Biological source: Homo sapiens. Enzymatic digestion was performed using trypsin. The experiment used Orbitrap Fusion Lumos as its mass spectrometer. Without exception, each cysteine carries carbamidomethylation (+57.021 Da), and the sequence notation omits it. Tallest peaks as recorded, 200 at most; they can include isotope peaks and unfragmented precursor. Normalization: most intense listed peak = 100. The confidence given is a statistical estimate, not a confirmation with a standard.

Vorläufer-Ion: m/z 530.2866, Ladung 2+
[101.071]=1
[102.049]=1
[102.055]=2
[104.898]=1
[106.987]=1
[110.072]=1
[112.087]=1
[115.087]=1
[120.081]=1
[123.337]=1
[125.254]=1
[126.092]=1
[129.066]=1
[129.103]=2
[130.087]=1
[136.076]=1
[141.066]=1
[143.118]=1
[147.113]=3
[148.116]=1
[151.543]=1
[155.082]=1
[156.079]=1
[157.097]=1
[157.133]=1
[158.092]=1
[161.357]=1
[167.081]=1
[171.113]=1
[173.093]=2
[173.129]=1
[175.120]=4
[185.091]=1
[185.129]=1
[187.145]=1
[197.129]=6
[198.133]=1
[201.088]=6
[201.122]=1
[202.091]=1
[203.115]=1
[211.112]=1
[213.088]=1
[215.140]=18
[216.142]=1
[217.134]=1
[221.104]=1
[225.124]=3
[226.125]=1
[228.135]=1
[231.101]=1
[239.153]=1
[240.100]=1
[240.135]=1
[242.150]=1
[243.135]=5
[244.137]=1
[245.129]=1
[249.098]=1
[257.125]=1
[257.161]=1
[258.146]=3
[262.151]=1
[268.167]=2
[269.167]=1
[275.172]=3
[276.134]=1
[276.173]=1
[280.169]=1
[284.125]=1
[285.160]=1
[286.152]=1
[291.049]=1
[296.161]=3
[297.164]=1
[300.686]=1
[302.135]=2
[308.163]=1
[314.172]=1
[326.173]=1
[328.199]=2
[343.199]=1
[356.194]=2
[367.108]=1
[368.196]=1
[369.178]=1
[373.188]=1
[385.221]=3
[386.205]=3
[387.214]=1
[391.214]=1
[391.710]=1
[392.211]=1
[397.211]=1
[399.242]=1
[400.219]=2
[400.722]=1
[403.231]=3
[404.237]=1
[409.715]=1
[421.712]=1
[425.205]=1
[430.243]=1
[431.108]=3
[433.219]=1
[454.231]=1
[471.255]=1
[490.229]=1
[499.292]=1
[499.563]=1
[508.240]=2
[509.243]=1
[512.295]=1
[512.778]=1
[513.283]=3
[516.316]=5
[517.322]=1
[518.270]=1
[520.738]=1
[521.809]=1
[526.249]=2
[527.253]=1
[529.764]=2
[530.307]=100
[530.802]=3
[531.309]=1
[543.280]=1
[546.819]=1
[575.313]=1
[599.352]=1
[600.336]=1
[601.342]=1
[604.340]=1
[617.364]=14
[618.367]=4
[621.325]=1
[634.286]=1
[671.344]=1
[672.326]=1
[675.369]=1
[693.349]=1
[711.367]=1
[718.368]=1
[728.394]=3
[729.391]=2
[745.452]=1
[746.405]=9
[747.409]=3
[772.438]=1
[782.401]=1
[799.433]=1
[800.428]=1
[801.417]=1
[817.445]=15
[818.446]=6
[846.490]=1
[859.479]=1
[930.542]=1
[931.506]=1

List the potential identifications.
#1 ELAETLQQK | 99%

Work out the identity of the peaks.
- imm(Q), 101.07
- a1, 102.06
- y1-H2O, 129.10
- y1-NH3, 130.09
- y1, 147.11
- y1 M+1, 148.12
- internal LA-CO, 157.13
- internal AE-CO, 173.09
- internal LA, 185.13
- internal AE, 201.09
- internal AE M+1, 202.09
- a2, 215.14
- a2 M+1, 216.14
- b2-H2O, 225.12
- b2-H2O M+1, 226.13
- internal LQ, 242.15
- b2, 243.14
- b2 M+1, 244.14
- internal QQ, 257.13
- y2-H2O, 257.16
- y2-NH3, 258.15
- y2, 275.17
- y2 M+1, 276.17
- internal AET-H2O, 284.13
- b3-H2O, 296.16
- b3-H2O M+1, 297.16
- internal AET, 302.14
- b3, 314.17
- internal TLQ, 343.20
- y3-H2O, 385.22
- y3-NH3, 386.21
- y7-H2O++, 400.22
- y7-H2O++ M+1, 400.72
- y3, 403.23
- y3 M+1, 404.24
- b4-H2O, 425.21
- internal TLQQ, 471.26
- y4-NH3, 499.29
- y4, 516.32
- y4 M+1, 517.32
- b5-H2O, 526.25
- b5-H2O M+1, 527.25
- y5-H2O, 599.35
- y5-NH3, 600.34
- y5-NH3 M+1, 601.34
- y5, 617.36
- y5 M+1, 618.37
- y6-H2O, 728.39
- y6, 746.41
- y6 M+1, 747.41
- y7-H2O, 799.43
- y7, 817.45
- y7 M+1, 818.45

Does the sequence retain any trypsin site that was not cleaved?
Zero missed sites.

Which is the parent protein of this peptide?
Putative peptidyl-tRNA hydrolase PTRHD1 (PTRHD1, Q6GMV3), residues 93 to 101.

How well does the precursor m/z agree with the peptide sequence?
Since the calculated m/z is 530.2877, the error works out to -2.0 ppm.